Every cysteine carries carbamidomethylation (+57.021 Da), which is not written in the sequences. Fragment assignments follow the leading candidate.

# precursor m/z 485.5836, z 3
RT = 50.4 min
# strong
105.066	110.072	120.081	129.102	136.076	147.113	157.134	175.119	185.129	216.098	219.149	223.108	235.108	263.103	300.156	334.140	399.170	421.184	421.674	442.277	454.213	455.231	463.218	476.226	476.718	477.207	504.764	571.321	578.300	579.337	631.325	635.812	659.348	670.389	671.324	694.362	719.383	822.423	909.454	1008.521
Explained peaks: 110.072 [imm H]; 120.081 [imm F]; 157.134 [a2]; 175.119 [y1]; 185.129 [b2]; 216.098 [internal-SQ]; 235.108 [internal-DF-CO]; 263.103 [internal-DF]; 300.156 [b3]; 334.140 [internal-ADF]; 442.277 [y4]; 455.231 [y8²⁺]; 504.764 [y9²⁺]; 578.300 [y10²⁺]; 579.337 [y5]; 635.812 [y11²⁺]; 671.324 [y12²⁺]; 694.362 [y6]; 822.423 [y7]; 909.454 [y8]; 1008.521 [y9]
Rank 1: LADFVSQDHPGLR (very strong)
Mods: none | Precursor error: -1.7 ppm | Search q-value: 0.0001 | Source protein: DUF2063 domain-containing protein (EHO51_09555, A0A3G8M5E0) | Location: 53-65 | Precursor neutral mass: 1453.729 Da

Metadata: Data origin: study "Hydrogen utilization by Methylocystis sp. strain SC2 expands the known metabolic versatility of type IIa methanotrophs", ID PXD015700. Taxonomy: Methylocystis hydrogenophila. Experimental condition: strain: SC2; material: cells. Digestion was done with trypsin. Which instrument? Q Exactive.